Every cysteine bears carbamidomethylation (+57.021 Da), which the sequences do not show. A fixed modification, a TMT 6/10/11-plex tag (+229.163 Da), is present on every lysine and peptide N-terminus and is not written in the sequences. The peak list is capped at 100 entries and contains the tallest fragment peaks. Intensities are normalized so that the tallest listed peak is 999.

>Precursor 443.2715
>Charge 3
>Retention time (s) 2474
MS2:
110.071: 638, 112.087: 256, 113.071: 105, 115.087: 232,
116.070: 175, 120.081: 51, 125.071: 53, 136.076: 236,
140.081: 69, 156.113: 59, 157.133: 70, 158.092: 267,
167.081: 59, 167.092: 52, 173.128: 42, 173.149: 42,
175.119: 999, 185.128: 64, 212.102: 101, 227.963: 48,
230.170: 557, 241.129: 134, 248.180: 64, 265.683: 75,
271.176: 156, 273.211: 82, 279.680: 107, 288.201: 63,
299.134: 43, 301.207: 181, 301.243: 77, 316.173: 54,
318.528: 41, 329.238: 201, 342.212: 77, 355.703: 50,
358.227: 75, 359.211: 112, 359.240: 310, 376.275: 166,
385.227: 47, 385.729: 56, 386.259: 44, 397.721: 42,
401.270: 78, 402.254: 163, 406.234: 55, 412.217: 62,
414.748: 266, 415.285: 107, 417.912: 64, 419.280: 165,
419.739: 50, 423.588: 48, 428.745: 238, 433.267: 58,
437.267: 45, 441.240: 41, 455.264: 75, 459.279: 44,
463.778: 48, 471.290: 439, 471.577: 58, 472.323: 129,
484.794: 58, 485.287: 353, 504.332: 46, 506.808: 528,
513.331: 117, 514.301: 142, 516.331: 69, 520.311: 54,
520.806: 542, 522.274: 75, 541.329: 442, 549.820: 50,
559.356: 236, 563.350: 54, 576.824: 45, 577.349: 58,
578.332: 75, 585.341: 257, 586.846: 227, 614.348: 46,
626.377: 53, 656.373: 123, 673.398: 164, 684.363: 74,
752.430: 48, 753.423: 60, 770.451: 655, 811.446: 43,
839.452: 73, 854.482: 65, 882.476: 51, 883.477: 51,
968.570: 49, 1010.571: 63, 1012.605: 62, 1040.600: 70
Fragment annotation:
* 175.119 = y1
* 288.201 = y2
* 359.240 = y3
* 472.323 = y4
* 559.356 = y5
* 673.398 = y6
* 770.451 = y7
* 385.729 = y7^2
* 463.778 = y8^2
* 514.301 = y9^2
* 301.207 = b1
* 402.254 = b2
* 279.680 = b3^2
* 385.227 = b5^2
* 428.745 = b6^2
* 485.287 = b7^2
* 1040.600 = b8
* 520.806 = b8^2
* 577.349 = b9^2
* 158.092 = y1-17
* 271.176 = y2-17
* 342.212 = y3-17
* 656.373 = y6-17
* 753.423 = y7-17
* 455.264 = y8-17^2
* 1010.571 = y9-17
* 541.329 = b3-17
* 752.430 = b5-17
* 839.452 = b6-17
* 419.739 = b6-18^2
* 273.211 = a1
* 1012.605 = a8
* 437.267 = p-18^3
* 157.133 = int LA-28
* 185.128 = int LA
* 212.102 = int PN
* 299.134 = int PNS
* 412.217 = int PNSL
* 112.087 = Imm-R-17
* 230.170 = intact tag
Peptide call: ATRPNSLAIR, 99%
Molecular formula: C54[13C]4H103N18[15N]O16; Calculated monoisotopic mass: 1326.7935 Da; Error: -0.6 ppm; Intensity explained: 53%; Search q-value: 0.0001; From protein: CIN85 and CD2AP related, isoform J (cindr, A0A0B4KI34); Neutral mass: 1326.793 Da; Order taken from the database: none

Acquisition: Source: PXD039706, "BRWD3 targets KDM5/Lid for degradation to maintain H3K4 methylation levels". The analysed material came from Drosophila melanogaster. The sample: material: embryos; time: 18-24 h after egg laying; extract: anti-HA immunoprecipitation; mixed conditions: BRWD3-HA IP and Oregon-R control IP, 3 replicates each. For digestion, trypsin was used. The instrument in this experiment was Orbitrap Fusion; ions were fragmented by HCD.